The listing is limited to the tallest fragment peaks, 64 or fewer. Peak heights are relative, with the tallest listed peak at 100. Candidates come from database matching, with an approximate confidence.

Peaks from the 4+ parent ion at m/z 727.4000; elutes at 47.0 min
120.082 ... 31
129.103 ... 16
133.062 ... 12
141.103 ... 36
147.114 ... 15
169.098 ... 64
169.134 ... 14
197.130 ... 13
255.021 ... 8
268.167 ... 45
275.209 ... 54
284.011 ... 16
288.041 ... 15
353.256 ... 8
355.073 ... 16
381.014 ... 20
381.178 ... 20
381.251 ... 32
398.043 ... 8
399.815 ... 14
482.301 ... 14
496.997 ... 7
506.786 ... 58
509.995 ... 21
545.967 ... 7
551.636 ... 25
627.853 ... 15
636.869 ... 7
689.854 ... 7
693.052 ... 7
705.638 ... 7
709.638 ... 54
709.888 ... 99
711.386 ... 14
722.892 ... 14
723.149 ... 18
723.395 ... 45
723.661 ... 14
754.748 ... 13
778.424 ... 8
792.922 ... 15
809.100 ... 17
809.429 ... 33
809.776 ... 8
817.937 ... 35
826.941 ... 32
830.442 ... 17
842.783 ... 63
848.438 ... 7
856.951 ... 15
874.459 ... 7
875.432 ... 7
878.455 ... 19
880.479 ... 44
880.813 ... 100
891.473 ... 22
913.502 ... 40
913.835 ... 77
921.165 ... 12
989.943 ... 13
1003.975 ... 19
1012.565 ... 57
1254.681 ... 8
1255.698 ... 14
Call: APVLTYGQPKQAPPADFIPAHVAFDKK (near certain, 99%)
PTMs: none | Chemical formula: C137H208N34O36 | Calculated monoisotopic mass: 2905.5490 Da | Cleavages seen: 14 of 26 | Source protein: EF-hand domain-containing protein 1 (EFHC1, Q5JVL4) | Position in protein: 69-95
Peak annotations: y24³⁺+i 880.813, y26⁴⁺+i 709.888, y25³⁺+i 913.835, b2 169.098, y23³⁺ 842.783, y9²⁺ 506.786, y9 1012.565, y2 275.209, y26⁴⁺ 709.638, precursor-NH3⁴⁺+i 723.395, b3 268.167, y24³⁺ 880.479, y25³⁺ 913.502, a2 141.103, b16²⁺ 817.937, b16-NH3²⁺ 809.429, b4 381.251, Imm-F 120.082, y15³⁺ 551.636, b17²⁺ 891.473, int(PPAD) 381.178, precursor-NH3⁴⁺ 723.149, b8 830.442, y22³⁺ 809.100, y1-H2O 129.103, y1 147.114, b12²⁺ 627.853, int(PV-CO) 169.134, precursor-H2O⁴⁺ 722.892, y11-NH3 1255.698, b5 482.301, y21³⁺ 754.748, int(PV) 197.130, y14²⁺ 778.424, a4 353.256, y11²⁺ 636.869, y19³⁺ 693.052

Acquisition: Derived from Homo sapiens. Digestion: trypsin. Fragmentation technique: HCD.